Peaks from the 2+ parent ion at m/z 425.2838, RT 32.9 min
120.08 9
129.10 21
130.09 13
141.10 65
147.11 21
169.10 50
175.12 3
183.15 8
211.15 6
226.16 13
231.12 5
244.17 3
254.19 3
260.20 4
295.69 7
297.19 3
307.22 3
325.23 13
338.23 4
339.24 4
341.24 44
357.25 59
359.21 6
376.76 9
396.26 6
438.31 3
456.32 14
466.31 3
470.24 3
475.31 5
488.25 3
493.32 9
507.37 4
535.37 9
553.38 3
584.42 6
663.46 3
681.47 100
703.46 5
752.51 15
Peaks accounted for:
  147.11 y1 +K
  260.20 y2 +I
  357.25 y3 +P
  456.32 y4 +V
  584.42 y5 +K
  681.47 y6 +P
  341.24 y6++
  752.51 y7 +A
  376.76 y7++
  169.10 b2 +PA
  493.32 b5 +PKV
  295.69 b6++ +P
  703.46 b7 +I
  129.10 y1-H2O
  130.09 y1-NH3
  339.24 y3-H2O
  438.31 y4-H2O
  475.31 b5-H2O
  141.10 a2
  183.15 internal-PI-CO
  211.15 internal-PI
  226.16 internal-PK
  297.19 internal-APK
  325.23 internal-PKV
  396.26 internal-APKV
  535.37 internal-PKVPI
Interpretation: PAPKVPIK (near certain, 99%)
Matched intensity: 91%; Backbone bonds with an ion: 7 of 7; Species: Homo sapiens; Measured neutral mass: 848.553 Da

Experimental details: The analysed material came from Homo sapiens. Which fragmentation method? HCD.